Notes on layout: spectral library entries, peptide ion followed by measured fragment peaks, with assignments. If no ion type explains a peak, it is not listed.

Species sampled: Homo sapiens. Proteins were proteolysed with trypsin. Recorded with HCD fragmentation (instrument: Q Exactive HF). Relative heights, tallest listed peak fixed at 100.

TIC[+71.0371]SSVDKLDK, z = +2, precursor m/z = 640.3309
	60.045 Th, 4.4 imm. S
	72.081 Th, 41.7 imm. V
	74.061 Th, 11.1 a1
	84.081 Th, 30.6 imm. K-NH3
	86.097 Th, 67.4 imm. L/I
	88.040 Th, 5.2 imm. D
	129.102 Th, 28.2 y1-H2O
	130.086 Th, 7.7 y1-NH3
	147.113 Th, 13.4 y1
	169.097 Th, 3.5 internal SV-H2O
	187.108 Th, 8.2 internal SV
	187.144 Th, 100.0 a2
	201.123 Th, 12.6 internal LD-CO
	215.102 Th, 3.6 internal VD
	215.139 Th, 15.4 b2
	229.118 Th, 8.3 internal LD
	234.091 Th, 4.2 internal C[+71.0371]S-CO
	244.128 Th, 7.6 y2-H2O
	262.086 Th, 4.1 internal C[+71.0371]S
	262.139 Th, 6.8 y2
	331.107 Th, 3.6 internal C[+71.0371]SS-H2O
	349.118 Th, 3.1 internal C[+71.0371]SS
	357.213 Th, 4.0 y3-H2O
	375.224 Th, 4.4 y3
	503.313 Th, 5.2 y4
	533.266 Th, 5.5 y9^2
	618.343 Th, 5.0 y5
	891.481 Th, 5.5 y8
	1065.513 Th, 3.8 y9
Confidence in the match: 99%

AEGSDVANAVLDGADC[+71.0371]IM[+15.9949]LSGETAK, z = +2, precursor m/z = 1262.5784
	60.045 Th, 9.3 imm. S
	72.081 Th, 54.9 imm. V
	84.045 Th, 34.6 imm. E-H2O
	84.081 Th, 29.7 imm. K-NH3
	86.097 Th, 100.0 imm. L/I
	102.055 Th, 14.7 imm. E
	104.053 Th, 21.9 imm. M
	129.102 Th, 20.7 y1-H2O
	147.112 Th, 20.5 y1
	173.092 Th, 10.8 a2
	201.087 Th, 38.9 b2
	201.123 Th, 10.4 y2-NH3
	218.151 Th, 8.1 y2
	244.092 Th, 15.1 internal DGA
	257.124 Th, 23.1 internal ANA
	258.107 Th, 18.3 b3
	258.144 Th, 12.4 internal LSG
	285.155 Th, 14.1 internal VAN
	286.139 Th, 10.1 internal DVA
	319.197 Th, 18.0 y3
	356.193 Th, 15.5 internal VANA
	359.157 Th, 9.6 internal GSDV
	389.131 Th, 15.4 internal EGSD
	442.149 Th, 16.0 b5-H2O
	460.165 Th, 13.2 b5
	505.260 Th, 8.8 y5
	541.224 Th, 11.8 b6-H2O
	559.235 Th, 12.1 b6
	592.290 Th, 25.7 y6
	630.275 Th, 8.2 b7
	705.378 Th, 11.2 y7
	815.345 Th, 9.1 b9
Confidence in the match: 99%